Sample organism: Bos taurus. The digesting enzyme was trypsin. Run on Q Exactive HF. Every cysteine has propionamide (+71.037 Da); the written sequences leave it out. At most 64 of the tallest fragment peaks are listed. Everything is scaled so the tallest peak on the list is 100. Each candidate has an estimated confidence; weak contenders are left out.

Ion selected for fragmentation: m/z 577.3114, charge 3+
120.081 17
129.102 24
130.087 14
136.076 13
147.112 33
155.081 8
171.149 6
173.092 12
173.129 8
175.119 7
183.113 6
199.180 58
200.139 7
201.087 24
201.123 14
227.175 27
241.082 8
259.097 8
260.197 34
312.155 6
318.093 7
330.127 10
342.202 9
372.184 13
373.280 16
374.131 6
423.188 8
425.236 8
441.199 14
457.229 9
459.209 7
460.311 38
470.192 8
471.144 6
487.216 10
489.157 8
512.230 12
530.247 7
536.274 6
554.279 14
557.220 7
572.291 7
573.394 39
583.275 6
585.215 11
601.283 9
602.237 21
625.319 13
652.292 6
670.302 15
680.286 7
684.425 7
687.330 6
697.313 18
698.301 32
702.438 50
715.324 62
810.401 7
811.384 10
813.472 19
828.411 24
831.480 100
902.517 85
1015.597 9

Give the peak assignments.
129.102 y1-H2O, 130.087 y1-NH3, 147.112 y1, 173.092 internal AE-CO, 173.129 internal LS-CO, 183.113 internal LS-H2O, 199.180 a2, 201.087 internal AE, 201.123 internal LS, 227.175 b2, 260.197 y2, 318.093 internal DDS, 330.127 internal AEE, 342.202 b3, 373.280 y3, 374.131 internal DSGN, 457.229 b4, 459.209 internal EELS, 460.311 y4, 573.394 y5, 583.275 b6-H2O, 601.283 b6, 684.425 y6-H2O, 687.330 a7, 697.313 b7-H2O, 698.301 b7-NH3, 702.438 y6, 715.324 b7, 810.401 b8-H2O, 811.384 b8-NH3, 813.472 y7-H2O, 828.411 b8, 831.480 y7, 902.517 y8, 1015.597 y9

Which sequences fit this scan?
LLDDSGNIAEELSILK
Chance of being right: 0.99

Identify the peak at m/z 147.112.
The identity of the m/z 147.112 peak is y1: the last residue (K), charge 1+.

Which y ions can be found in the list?
y1, y2, y3, y4, y5, y6, y7, y8 and y9.

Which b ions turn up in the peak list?
b2, b3, b4, b6, b7 and b8.